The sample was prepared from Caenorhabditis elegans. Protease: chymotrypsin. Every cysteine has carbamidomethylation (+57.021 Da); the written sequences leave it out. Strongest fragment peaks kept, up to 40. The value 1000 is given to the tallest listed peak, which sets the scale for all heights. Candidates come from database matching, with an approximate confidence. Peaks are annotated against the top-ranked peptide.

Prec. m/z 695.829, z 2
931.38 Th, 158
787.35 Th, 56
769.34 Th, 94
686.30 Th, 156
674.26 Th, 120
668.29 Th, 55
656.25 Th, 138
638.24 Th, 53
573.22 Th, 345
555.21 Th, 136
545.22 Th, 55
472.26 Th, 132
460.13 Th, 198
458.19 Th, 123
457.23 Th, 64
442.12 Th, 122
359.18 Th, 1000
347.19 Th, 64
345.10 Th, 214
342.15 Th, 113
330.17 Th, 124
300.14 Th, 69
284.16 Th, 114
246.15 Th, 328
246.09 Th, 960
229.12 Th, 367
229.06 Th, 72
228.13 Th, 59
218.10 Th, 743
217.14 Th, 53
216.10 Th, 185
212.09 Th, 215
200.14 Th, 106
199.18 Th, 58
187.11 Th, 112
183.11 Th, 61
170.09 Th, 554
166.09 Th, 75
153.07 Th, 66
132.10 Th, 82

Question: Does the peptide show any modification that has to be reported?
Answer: Negative.

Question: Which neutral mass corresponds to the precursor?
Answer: Subtract 1.00728 from the m/z and multiply the result by 2: 1389.643 Da.

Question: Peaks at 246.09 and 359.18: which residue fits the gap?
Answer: A residue mass of 113.08, that of leucine or isoleucine (L/I), matches the observed gap of 113.09.

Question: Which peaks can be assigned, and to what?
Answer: 132.10 (y1 +L); 246.15 (y2 +N); 347.19 (y3 +T); 246.09 (b2 +NM); 359.18 (b3 +I); 472.26 (b4 +L); 931.38 (b9); 228.13 (y2-H2O); 229.12 (y2-NH3); 330.17 (y3-NH3); 787.35 (y8-NH3); 229.06 (b2-NH3); 342.15 (b3-NH3); 218.10 (a2); 216.10 (internal TN); 345.10 (internal DDGG); 457.23 (internal ILDD)

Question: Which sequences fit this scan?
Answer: NMILDDGGDLTNL
Reliability: near certain, 99%

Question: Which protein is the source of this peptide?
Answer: Adenosylhomocysteinase (ahcy-1, P27604), residues 128 to 140.